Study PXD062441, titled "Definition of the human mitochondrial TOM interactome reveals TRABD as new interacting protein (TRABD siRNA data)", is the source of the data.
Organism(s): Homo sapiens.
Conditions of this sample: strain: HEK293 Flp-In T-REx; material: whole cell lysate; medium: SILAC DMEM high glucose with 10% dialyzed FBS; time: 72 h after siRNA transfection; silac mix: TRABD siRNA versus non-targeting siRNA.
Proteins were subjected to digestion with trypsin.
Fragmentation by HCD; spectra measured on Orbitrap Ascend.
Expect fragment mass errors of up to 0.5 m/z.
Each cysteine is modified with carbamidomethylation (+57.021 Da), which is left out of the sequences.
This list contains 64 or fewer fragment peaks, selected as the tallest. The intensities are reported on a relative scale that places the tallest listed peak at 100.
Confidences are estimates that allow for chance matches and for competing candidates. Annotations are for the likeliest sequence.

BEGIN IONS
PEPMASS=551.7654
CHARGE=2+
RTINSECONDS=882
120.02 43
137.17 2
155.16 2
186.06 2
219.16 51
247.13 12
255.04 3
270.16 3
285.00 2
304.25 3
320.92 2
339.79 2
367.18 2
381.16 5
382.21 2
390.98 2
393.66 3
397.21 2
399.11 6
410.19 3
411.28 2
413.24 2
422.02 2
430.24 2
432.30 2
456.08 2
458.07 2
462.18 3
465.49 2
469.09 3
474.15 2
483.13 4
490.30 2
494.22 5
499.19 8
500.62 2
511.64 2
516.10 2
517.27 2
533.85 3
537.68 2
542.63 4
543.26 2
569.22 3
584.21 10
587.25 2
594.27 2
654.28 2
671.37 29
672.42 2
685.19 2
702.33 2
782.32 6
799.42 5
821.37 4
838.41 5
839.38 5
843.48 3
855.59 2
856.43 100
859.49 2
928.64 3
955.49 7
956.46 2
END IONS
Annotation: 155.16 (y(1) +K[+8.0142]) | 270.16 (y(2) +D) | 399.11 (y(3) +E) | 584.21 (y(5) +GQ) | 671.37 (y(6) +S) | 799.42 (y(7) +Q) | 856.43 (y(8) +G) | 955.49 (y(9) +V) | 247.13 (b(2) +FV) | 304.25 (b(3) +G) | 432.30 (b(4) +Q) | 137.17 (y(1)-H2O) | 381.16 (y(3)-H2O) | 654.28 (y(6)-NH3) | 782.32 (y(7)-NH3) | 838.41 (y(8)-H2O) | 839.38 (y(8)-NH3) | 219.16 (a(2)) | 672.42 (y(6) 13C) | 956.46 (y(9) 13C)
Candidate peptides:
  FVGQSGQEDK[+8.0142] [99%]
Theoretical neutral mass: 1101.5182 Da
Error: -1.8 ppm
Bond coverage: 8 of 9
Source protein: ATP-dependent RNA helicase DDX54 (DDX54, Q8TDD1)
Order not fixed by the main ion series: G6-Q7